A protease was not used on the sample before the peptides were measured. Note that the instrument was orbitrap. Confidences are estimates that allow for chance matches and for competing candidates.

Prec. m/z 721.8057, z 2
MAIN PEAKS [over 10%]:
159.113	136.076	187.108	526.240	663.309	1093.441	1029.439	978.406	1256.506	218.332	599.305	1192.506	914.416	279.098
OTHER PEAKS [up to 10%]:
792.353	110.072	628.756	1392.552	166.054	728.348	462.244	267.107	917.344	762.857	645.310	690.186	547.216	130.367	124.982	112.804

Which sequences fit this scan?
SVYDGEEHGRFM[+15.9949]
Assignment confidence: confident, 99%

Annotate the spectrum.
{"166.05": "y(1)", "526.24": "y(4)", "663.31": "y(5)", "792.35": "y(6)", "978.41": "y(8)", "1093.44": "y(9)", "547.22": "y(9) 2+", "1256.51": "y(10)", "628.76": "y(10) 2+", "187.11": "b(2)", "462.24": "y(4)-CH4SO", "599.31": "y(5)-CH4SO", "728.35": "y(6)-CH4SO", "914.42": "y(8)-CH4SO", "1029.44": "y(9)-CH4SO", "1192.51": "y(10)-CH4SO", "159.11": "a(2)", "267.11": "int. EH", "279.10": "int. YD", "110.07": "Imm-H", "136.08": "Imm-Y"}

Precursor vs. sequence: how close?
By calculation the m/z is 721.8039, which means an error of +2.5 ppm.

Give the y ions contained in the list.
y1, y4, y5, y6, y8, y9 and y10.

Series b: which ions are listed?
b2.

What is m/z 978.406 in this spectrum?
What appears at m/z 978.406 is y(8), namely the last 8 residues (GEEHGRFM), charge 1+.